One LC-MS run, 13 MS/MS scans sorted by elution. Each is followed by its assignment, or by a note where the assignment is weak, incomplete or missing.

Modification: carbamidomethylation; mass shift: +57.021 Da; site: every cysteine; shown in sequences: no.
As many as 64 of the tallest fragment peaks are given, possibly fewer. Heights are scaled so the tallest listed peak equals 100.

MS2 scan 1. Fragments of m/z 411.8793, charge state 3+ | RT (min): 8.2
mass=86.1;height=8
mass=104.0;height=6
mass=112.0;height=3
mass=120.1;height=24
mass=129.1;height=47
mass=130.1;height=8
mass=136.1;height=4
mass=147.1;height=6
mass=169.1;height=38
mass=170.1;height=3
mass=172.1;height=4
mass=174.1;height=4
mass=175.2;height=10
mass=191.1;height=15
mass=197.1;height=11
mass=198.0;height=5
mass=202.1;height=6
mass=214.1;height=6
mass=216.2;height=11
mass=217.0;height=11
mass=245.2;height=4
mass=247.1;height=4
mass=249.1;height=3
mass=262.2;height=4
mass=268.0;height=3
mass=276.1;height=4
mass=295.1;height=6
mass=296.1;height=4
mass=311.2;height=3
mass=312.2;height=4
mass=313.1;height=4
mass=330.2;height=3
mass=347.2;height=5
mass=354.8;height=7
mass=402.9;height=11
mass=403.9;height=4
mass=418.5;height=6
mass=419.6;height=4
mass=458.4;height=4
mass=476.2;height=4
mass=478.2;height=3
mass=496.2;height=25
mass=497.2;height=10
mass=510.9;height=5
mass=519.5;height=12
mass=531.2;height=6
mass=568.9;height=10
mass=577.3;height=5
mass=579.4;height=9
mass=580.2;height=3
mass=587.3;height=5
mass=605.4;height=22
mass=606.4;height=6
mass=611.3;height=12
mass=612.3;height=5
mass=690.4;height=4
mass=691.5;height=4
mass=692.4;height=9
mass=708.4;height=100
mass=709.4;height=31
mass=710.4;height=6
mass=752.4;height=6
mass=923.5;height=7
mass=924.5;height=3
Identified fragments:
  175.2 y1 +R
  496.2 y4 +SAY
  611.3 y5 +D
  708.4 y6 +P
  354.8 y6^2
  923.5 y8 +SK
  519.5 y9^2 +N
  568.9 y10^2 +V
  197.1 b2 +PV
  311.2 b3 +N
  478.2 y4-18
  690.4 y6-18
  605.4 b6-18
  169.1 a2
  136.1 immonium Y
  497.2 y4 M+1
  612.3 y5 M+1
  709.4 y6 M+1
  924.5 y8 M+1
Assignment: PVNSKPDSAYR (0.99)

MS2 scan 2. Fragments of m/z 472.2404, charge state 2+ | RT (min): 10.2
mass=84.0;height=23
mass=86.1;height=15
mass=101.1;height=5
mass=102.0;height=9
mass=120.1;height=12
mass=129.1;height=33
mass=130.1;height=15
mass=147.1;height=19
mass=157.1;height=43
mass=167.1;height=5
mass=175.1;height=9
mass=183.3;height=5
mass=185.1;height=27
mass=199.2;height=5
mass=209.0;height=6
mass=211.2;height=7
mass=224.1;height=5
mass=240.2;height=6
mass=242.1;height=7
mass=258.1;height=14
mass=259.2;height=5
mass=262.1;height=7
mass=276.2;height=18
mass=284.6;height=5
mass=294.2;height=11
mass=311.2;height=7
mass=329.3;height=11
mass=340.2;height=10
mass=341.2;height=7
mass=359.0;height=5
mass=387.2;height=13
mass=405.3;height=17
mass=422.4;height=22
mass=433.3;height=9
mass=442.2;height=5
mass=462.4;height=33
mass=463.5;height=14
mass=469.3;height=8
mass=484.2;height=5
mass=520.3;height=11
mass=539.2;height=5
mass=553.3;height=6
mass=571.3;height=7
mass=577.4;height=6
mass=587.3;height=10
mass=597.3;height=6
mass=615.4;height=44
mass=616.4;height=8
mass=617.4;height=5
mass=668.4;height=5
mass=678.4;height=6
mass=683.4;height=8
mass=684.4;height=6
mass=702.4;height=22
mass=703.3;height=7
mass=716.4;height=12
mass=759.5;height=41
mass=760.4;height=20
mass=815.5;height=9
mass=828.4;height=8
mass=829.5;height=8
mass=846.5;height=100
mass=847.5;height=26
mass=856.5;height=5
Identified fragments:
  147.1 y1 +K
  276.2 y2 +E
  405.3 y3 +E
  615.4 y5 +PL
  702.4 y6 +S
  759.5 y7 +G
  846.5 y8 +S
  185.1 b2 +PS
  242.1 b3 +G
  329.3 b4 +S
  539.2 b6 +PL
  668.4 b7 +E
  129.1 y1-18
  387.2 y3-18
  597.3 y5-18
  828.4 y8-18
  167.1 b2-18
  224.1 b3-18
  311.2 b4-18
  157.1 a2
  86.1 immonium L/I
  616.4 y5 M+1
  703.3 y6 M+1
  760.4 y7 M+1
  847.5 y8 M+1
Assignment: PSGSPLEEK (0.99)

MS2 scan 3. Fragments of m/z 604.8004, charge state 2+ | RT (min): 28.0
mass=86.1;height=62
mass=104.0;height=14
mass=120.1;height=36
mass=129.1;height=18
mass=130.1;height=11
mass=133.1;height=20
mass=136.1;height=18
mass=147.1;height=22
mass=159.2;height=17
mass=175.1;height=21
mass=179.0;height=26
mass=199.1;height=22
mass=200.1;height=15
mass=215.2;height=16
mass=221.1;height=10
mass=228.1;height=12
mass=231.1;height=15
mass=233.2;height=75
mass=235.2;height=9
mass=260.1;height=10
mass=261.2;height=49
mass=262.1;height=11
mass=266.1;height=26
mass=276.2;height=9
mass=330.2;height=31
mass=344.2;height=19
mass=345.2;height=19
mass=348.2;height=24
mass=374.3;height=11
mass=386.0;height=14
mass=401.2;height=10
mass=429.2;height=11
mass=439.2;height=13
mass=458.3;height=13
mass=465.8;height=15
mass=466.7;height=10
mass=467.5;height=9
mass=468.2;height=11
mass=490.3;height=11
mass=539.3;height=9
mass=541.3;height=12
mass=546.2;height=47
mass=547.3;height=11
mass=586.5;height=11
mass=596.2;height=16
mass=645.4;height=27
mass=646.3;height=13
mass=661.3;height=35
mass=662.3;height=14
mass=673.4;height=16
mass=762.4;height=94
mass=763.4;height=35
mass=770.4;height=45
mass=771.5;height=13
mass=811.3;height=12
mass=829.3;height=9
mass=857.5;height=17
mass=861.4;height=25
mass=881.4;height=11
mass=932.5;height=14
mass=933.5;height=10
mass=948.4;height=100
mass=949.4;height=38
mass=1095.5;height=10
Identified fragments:
  175.1 y1 +R
  546.2 y5
  661.3 y6 +N(+0.98)
  762.4 y7 +T
  861.4 y8 +V
  948.4 y9 +S
  1095.5 y10 +F
  261.2 b2 +IF
  348.2 b3 +S
  330.2 b3-18
  429.2 b4-18
  645.4 b6-18
  233.2 a2
  120.1 immonium F
  547.3 y5 M+1
  662.3 y6 M+1
  763.4 y7 M+1
  949.4 y9 M+1
Assignment: IFSVTN(+0.98)GGQER (0.95)

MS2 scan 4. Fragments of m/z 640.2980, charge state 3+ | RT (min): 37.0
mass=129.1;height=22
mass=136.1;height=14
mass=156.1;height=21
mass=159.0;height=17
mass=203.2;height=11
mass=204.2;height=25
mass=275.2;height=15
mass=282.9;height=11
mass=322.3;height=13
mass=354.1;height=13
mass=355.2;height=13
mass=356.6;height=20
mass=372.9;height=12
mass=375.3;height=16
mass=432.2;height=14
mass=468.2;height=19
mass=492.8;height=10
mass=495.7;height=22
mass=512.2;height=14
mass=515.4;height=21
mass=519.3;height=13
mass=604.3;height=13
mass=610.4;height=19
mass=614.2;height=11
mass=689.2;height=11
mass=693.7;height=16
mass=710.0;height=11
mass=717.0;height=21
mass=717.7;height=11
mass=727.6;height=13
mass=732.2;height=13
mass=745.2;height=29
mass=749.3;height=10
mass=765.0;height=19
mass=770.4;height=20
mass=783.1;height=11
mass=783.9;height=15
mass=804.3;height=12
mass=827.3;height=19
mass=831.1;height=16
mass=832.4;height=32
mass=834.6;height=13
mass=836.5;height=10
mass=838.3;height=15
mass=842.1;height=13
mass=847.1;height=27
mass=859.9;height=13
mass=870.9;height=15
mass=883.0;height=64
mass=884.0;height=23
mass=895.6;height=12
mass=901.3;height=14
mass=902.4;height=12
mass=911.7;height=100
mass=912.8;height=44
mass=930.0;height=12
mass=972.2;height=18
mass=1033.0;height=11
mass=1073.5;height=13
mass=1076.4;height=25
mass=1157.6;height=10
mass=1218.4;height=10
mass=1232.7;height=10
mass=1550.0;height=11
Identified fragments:
  204.2 y2 +GK
  275.2 y3 +A
  832.4 y8
  783.1 y14^2
  883.0 y16^2 +AE
  911.7 y17^2 +G
  356.6 b7^2
  827.3 b8 +D
  495.7 b9^2 +Y
  693.7 b13^2
  749.3 b14-18^2
  604.3 y6 or y11^2
  136.1 immonium Y
Assignment: PGAENSRDYPDLAEEAGK (0.99)

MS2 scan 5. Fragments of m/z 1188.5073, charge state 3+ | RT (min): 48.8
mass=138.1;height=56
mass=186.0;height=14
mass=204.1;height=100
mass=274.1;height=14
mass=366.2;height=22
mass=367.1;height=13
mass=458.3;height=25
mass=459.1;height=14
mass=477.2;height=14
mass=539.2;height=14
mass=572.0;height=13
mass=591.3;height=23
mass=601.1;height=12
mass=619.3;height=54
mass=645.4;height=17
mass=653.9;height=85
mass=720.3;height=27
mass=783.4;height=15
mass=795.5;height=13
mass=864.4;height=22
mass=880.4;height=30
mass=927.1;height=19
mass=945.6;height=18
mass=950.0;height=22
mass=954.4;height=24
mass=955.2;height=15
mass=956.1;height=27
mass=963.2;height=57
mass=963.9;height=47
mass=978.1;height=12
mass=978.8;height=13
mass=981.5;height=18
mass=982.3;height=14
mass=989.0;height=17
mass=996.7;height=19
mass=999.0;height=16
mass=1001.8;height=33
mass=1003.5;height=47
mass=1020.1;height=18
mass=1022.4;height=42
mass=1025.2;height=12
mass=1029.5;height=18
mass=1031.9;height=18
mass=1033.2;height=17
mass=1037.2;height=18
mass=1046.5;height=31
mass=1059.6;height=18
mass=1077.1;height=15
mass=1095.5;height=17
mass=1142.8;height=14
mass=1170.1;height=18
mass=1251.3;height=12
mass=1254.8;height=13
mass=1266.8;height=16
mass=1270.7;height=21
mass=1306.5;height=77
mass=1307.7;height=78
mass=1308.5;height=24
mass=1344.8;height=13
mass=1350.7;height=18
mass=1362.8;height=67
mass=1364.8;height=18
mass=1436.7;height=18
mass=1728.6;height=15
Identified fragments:
  477.2 y4
  591.3 y5 +N
  720.3 y6 +E
  880.4 y7 +C
  981.5 y8 +T
  1095.5 y9 +N
  1306.5 y11 +PN
  653.9 y11^2
  963.2 y17^2
Assignment: SETSVAN(+0.98)GSQSESSVSTPSASFEPNNTCENSQSR (0.35); SETSVANGSQSESSVSTPSASFEPN(+0.98)NTCENSQSR (0.10); SETSVANGSQSESSVSTPSASFEPNNTCENSQSR with an M+1 precursor (0.10)

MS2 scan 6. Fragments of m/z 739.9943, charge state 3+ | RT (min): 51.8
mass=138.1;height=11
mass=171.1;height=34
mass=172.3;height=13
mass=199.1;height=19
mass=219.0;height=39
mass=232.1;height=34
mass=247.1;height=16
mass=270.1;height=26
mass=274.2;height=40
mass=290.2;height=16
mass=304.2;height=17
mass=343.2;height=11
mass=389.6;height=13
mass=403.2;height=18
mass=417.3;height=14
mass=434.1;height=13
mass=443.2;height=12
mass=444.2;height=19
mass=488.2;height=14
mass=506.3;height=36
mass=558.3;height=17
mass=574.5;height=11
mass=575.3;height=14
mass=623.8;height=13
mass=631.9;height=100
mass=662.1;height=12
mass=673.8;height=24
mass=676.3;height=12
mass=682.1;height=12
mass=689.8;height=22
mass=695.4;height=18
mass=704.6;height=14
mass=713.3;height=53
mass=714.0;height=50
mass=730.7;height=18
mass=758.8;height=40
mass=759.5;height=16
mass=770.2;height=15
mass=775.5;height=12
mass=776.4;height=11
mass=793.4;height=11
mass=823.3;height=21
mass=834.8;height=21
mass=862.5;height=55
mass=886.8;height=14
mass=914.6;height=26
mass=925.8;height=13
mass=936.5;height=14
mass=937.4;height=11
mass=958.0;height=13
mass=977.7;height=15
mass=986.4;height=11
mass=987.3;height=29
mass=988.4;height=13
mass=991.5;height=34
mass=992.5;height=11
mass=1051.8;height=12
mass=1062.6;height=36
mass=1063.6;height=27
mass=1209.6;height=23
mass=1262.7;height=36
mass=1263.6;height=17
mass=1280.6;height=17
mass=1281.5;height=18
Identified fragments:
  232.1 y2 +GR
  444.2 y4 +PN(+0.98)
  558.3 y5 +N
  695.4 y6 +H
  823.3 y7 +Q
  936.5 y8 +I
  1262.7 y11 +PQT
  631.9 y11^2
  713.3 y12^2 +Y
  770.2 y13^2 +I
  834.8 y14^2 +E
  914.6 y15^2 +C
  958.0 y16^2 +S
  986.4 y17^2 +G
  247.1 b2 +DM
  304.2 b3 +G
  793.4 b7
  662.1 b6-18
  219.0 a2
  1263.6 y11 M+1
Assignment: DMGSCEIYPQTIQHNPN(+0.98)GR (0.85); DMGSCEIYPQTIQHN(+0.98)PNGR (0.10)
These differ only in where the modification sits.

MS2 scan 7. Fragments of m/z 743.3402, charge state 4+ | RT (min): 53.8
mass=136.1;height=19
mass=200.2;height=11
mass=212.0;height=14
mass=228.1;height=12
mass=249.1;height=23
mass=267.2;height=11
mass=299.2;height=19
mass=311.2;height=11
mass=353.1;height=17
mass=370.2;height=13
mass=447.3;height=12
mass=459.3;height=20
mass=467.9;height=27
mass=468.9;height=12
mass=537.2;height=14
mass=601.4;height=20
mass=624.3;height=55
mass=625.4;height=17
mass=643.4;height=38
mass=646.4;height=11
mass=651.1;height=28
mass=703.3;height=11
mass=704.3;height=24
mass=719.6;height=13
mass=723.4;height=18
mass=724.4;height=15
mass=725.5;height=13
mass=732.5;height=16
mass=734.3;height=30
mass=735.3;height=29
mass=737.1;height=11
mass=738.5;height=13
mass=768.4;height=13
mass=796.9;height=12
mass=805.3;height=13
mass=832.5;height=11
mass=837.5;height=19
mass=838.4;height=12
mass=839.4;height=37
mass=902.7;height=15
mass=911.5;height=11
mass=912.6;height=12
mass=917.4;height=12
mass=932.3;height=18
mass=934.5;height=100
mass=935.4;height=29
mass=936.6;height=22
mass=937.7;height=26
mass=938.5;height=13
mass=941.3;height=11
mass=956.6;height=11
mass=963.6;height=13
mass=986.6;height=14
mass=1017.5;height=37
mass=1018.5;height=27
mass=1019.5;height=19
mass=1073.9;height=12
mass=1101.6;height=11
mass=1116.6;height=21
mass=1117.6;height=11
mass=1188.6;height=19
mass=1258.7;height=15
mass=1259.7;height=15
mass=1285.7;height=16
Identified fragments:
  624.3 y5
  723.4 y6 +V
  837.5 y7 +N
  934.5 y8 +P
  467.9 y8^2
  267.2 b2 +EH
  601.4 b10^2
  651.1 b11^2 +V
  732.5 b12^2 +Y
  796.9 b13^2 +E
  911.5 b16^2 +N(+0.98)GG
  917.4 y8-17
  1188.6 y11-18
  249.1 b2-18
  805.3 b7-18
  537.2 y4 or b9^2
  136.1 immonium Y
  625.4 y5 M+1
  838.4 y7 M+1
  935.4 y8 M+1
Assignment: EHANDQQHIQVYEN(+0.98)GGSQPNVSSQFR (0.90)

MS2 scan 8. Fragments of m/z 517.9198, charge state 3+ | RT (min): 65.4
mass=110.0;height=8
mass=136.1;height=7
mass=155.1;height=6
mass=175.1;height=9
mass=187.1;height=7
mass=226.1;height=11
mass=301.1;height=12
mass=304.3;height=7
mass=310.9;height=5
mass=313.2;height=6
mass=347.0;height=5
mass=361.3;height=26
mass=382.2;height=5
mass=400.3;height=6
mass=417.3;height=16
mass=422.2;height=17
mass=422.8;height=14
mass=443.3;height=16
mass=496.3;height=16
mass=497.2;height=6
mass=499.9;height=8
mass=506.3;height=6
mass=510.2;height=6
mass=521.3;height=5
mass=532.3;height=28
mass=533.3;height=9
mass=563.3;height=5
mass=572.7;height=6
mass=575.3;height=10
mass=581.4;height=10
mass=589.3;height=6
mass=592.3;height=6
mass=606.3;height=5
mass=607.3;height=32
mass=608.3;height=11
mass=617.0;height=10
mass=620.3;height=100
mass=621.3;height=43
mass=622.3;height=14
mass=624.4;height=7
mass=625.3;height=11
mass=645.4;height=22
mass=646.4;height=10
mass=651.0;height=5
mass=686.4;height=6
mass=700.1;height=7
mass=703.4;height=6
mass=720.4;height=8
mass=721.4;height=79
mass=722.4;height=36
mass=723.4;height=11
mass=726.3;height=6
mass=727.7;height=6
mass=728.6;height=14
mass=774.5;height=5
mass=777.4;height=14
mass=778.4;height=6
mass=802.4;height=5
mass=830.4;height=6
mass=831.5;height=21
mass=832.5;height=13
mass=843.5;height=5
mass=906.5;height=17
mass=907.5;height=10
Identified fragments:
  496.3 y4
  625.3 y5 +Q(+0.98)
  313.2 y5^2
  301.1 b2 +HY
  400.3 b3 +V
  563.3 b4 +Y
  620.3 b5 +G
  830.4 b7 +PL
  703.4 b12^2
  607.3 y5-18
  382.2 b3-18
  592.3 a5
  110.0 immonium H
  136.1 immonium Y
  497.2 y4 M+1
  621.3 b5 M+1
Assignment: HYVYGPLPQ(+0.98)SFDK (0.60); HYVYGPLPQSFDK with an M+1 precursor (0.10)
Either deamidation, or the instrument picked a heavier isotope.

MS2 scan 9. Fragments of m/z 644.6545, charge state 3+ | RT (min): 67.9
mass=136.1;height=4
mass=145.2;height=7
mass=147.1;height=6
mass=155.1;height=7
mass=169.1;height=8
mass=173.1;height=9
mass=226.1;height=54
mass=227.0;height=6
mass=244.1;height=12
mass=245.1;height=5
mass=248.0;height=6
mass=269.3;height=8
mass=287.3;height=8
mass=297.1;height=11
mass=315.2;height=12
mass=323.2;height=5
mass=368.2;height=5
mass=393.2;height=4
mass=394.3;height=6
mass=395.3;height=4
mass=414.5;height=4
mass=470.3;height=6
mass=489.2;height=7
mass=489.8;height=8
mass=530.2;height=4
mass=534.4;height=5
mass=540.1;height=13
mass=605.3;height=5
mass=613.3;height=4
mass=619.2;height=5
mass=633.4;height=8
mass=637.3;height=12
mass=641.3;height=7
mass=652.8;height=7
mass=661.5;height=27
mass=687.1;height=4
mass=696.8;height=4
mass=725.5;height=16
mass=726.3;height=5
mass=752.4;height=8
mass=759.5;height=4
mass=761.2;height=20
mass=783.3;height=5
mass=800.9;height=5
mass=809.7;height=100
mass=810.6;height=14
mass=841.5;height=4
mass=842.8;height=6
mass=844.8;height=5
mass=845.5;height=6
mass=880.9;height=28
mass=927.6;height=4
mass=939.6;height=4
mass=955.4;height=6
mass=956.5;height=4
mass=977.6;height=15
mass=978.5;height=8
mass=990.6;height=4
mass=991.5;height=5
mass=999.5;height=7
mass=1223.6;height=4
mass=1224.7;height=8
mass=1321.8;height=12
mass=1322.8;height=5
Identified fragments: none
Assignment: unidentified

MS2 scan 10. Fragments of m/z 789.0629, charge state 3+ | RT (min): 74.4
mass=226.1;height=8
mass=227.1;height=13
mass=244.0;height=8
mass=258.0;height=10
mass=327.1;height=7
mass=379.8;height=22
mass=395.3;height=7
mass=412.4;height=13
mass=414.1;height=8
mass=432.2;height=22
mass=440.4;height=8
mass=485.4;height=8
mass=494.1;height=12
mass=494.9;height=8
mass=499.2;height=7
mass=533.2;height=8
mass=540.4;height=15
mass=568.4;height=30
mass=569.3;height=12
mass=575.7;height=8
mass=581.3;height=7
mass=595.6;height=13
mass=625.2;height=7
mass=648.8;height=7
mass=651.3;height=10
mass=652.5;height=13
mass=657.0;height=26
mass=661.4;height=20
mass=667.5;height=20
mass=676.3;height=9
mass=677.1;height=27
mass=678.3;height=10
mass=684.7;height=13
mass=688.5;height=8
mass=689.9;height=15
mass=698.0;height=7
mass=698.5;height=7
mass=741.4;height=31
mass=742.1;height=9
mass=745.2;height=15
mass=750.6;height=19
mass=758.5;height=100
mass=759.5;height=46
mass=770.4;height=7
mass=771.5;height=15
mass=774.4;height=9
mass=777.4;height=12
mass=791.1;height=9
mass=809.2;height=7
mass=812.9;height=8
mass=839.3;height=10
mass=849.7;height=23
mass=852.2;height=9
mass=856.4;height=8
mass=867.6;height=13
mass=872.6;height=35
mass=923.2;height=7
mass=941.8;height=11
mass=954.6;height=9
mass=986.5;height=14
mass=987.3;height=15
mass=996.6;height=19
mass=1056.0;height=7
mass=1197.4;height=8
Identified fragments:
  533.2 y5
  661.4 y6 +Q
  758.5 y7 +P
  379.8 y7^2
  872.6 y8 +N
  986.5 y9 +N
  849.7 y16^2
  568.4 b5
  667.5 b6 +V
  867.6 b8 +TV
  996.6 b9 +E
  575.7 b11^2 +GP
  689.9 b13^2 +NN
  954.6 y18-18^2
  540.4 a5
  569.3 b5 M+1
  759.5 y7 M+1
Assignment: VPEIEVTVEGPNNNNPQTSAVR with an M+1 precursor (0.50); VPEIEVTVEGPNNN(+0.98)NPQTSAVR (0.20); VPEIEVTVEGPNNNN(+0.98)PQTSAVR (0.10); VPEIEVTVEGPNN(+0.98)NNPQTSAVR (0.05)

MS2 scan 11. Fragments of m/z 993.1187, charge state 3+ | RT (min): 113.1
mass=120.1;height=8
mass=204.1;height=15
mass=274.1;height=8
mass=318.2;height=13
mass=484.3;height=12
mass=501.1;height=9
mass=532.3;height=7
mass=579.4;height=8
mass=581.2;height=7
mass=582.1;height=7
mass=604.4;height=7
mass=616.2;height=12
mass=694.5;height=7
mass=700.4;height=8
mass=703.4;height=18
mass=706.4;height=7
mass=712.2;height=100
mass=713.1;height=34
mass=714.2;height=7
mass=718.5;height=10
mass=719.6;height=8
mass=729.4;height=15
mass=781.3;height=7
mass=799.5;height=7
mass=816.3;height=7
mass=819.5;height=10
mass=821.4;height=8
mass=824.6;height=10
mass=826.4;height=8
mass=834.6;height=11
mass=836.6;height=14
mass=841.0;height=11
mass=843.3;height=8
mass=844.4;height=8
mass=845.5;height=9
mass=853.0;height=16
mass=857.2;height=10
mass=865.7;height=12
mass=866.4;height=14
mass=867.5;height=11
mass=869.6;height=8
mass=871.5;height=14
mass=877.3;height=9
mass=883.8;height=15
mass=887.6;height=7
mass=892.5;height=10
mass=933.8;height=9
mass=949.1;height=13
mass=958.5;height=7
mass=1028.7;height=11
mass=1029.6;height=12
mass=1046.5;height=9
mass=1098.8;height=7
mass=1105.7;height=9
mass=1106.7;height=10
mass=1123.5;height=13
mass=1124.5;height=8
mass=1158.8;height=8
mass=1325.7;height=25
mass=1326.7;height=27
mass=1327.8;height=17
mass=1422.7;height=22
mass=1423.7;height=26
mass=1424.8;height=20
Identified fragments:
  204.1 y2 +GK
  318.2 y3 +N
  532.3 y5 +TI
  718.5 y6 +W
  579.4 y9^2 +EYF
  1325.7 y11 +PA
  1422.7 y12 +P
  877.3 y15^2 +ESN
  274.1 b3 +SGE
  616.2 b6 +NLD
  729.4 b7 +L
  816.3 b8 +S
  1123.5 b10 +CF
  826.4 b15^2
  700.4 y6-18
  484.3 b5-17
  712.2 y12^2 or b13-18^2
  120.1 immonium F
Assignment: SGENLDLSCFTESNPPAEYFWTINGK with an M+1 precursor (0.99)

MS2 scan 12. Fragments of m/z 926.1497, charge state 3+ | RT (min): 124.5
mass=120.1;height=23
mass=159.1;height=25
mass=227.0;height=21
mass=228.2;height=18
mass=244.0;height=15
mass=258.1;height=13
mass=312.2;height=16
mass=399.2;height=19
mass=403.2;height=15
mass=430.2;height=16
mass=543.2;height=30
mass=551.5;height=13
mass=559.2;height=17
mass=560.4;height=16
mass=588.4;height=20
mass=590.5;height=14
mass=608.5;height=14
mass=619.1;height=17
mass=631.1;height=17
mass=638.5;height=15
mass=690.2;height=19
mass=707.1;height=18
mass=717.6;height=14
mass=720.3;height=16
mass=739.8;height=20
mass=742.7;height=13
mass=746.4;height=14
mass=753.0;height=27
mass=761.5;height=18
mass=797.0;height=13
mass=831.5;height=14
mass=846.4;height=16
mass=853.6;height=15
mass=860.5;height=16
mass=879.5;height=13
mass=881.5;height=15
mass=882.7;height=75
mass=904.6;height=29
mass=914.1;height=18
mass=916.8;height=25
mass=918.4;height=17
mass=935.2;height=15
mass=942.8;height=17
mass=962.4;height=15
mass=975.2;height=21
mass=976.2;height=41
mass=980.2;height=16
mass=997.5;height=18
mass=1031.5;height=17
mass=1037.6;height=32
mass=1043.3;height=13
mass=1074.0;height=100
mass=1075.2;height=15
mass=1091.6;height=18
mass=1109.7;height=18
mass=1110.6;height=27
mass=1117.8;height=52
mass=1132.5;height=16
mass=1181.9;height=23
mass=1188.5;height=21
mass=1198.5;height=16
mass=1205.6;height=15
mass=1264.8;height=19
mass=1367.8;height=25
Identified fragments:
  690.2 y5
  761.5 y6 +A
  860.5 y7 +V
  997.5 y8 +H
  1110.6 y9 +L
  1367.8 y12 +GTV
  882.7 y15^2 +PWL
  1074.0 y19^2
  1181.9 y21^2 +ES
  543.2 b4
  159.1 immonium W
Assignment: LNWESPVDAPWLGTVLHVALECLR with an M+1 precursor (0.99)

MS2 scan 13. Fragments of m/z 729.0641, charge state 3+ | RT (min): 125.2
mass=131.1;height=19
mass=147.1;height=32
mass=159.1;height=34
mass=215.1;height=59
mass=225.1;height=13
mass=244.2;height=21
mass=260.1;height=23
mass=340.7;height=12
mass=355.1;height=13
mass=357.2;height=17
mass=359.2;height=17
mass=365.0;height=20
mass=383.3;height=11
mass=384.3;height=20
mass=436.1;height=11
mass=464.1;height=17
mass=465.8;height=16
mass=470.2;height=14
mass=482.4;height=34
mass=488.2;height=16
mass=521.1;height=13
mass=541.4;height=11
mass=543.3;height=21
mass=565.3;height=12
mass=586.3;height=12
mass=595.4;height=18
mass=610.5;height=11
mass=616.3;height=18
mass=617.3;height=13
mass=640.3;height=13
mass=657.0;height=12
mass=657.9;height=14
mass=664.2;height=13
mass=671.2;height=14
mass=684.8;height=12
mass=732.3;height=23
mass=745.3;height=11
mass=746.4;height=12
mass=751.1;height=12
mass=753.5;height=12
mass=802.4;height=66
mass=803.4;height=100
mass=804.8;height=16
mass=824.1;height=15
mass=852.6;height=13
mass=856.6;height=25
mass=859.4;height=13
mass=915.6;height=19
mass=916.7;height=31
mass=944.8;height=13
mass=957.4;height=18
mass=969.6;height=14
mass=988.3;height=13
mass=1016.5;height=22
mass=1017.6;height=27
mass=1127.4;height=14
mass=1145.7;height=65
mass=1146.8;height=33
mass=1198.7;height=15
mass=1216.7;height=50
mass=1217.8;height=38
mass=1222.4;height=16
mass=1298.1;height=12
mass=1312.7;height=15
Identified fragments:
  147.1 y1 +K
  260.1 y2 +L
  359.2 y3 +V
  244.2 y4^2 +Q
  616.3 y5 +E
  802.4 y6 +W
  915.6 y7 +L
  1016.5 y8 +T
  1145.7 y9 +E
  1216.7 y10 +A
  969.6 b9
  521.1 b10^2 +A
  1312.7 y11-17
  225.1 b2-18
  595.4 b6-18
  215.1 a2
  159.1 immonium W
  1146.8 y9 M+1
  1217.8 y10 M+1
Assignment: EIGTVIDQIAETLWEQVLK (0.99)

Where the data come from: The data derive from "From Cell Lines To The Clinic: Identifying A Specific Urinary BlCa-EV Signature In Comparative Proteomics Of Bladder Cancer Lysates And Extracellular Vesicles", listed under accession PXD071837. The sample originates from Homo sapiens. Enzyme used for proteolysis: trypsin. MS/MS on Orbitrap Eclipse, fragmentation by HCD. MS2 resolution: low (0.5 m/z tolerance).